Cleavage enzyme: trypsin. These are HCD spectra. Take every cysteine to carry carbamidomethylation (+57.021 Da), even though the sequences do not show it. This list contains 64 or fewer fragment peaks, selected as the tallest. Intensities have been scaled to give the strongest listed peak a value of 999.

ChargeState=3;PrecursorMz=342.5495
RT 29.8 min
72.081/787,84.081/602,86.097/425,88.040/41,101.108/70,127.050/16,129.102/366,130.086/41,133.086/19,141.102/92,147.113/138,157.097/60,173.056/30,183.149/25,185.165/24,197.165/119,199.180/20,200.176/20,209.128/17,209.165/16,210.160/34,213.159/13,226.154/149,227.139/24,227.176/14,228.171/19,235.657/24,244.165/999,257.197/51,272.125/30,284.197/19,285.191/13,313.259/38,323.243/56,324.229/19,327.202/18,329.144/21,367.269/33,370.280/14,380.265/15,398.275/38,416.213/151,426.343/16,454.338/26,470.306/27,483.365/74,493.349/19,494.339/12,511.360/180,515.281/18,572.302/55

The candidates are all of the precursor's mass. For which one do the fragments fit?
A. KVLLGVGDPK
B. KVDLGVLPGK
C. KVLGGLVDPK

A, which is KVLLGVGDPK. The number of matched b and y ions is 8 for A, 2 for B and 4 for C.

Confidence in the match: almost certain
Ion assignments: 147.113 y1, 244.165 y2, 416.213 y4, 515.281 y5, 572.302 y6, 228.171 b2, 454.338 b4, 511.360 b5, 129.102 y1-H2O, 130.086 y1-NH3, 226.154 y2-H2O, 227.139 y2-NH3, 210.160 b2-H2O, 323.243 b3-H2O, 324.229 b3-NH3, 493.349 b5-H2O, 101.108 a1, 200.176 a2, 313.259 a3, 426.343 a4, 483.365 a5, 157.097 internal GV, 173.056 internal GD, 185.165 internal VL-CO, 199.180 internal LL-CO, 213.159 internal VL, 227.176 internal LL, 272.125 internal VGD, 284.197 internal LLG, 327.202 internal LGVG, 329.144 internal GVGD, 72.081 immonium V, 84.081 immonium K-NH3, 86.097 immonium L/I, 88.040 immonium D